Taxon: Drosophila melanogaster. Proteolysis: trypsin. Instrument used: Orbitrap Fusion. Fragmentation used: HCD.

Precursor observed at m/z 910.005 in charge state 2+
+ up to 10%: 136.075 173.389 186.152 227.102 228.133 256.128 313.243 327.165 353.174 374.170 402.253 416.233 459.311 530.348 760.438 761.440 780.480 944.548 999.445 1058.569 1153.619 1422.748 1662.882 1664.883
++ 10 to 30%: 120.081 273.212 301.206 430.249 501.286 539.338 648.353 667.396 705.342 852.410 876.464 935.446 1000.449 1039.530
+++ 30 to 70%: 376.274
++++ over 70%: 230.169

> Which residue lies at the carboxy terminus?
Lysine [K].

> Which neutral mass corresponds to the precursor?
It is 1817.995 Da, since (m/z − 1.00728) × 2 gives that value.

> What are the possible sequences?
(+229.16)-AEAFLDYLQYK(+229.16)
Conf.: very high
Other possibilities: n/a

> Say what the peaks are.
120.081 = imm. F, 136.075 = imm. Y, 230.169 = tag ion, 273.212 = a1, 301.206 = b1, 376.274 = y1, 402.253 = a2, 430.249 = b2, 501.286 = b3, 539.338 = y2, 648.353 = b4, 667.396 = y3, 761.440 = b5, 780.480 = y4, 876.464 = b6, 1039.530 = b7, 1058.569 = y6

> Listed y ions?
y1, y2, y3, y4 and y6.

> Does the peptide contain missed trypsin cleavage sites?
Missed sites: 0.

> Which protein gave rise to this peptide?
CCR4-NOT transcription complex subunit 10 (Not10, Q9V3G6), residues 163 to 173; the same sequence is also encoded elsewhere (other genes: 1).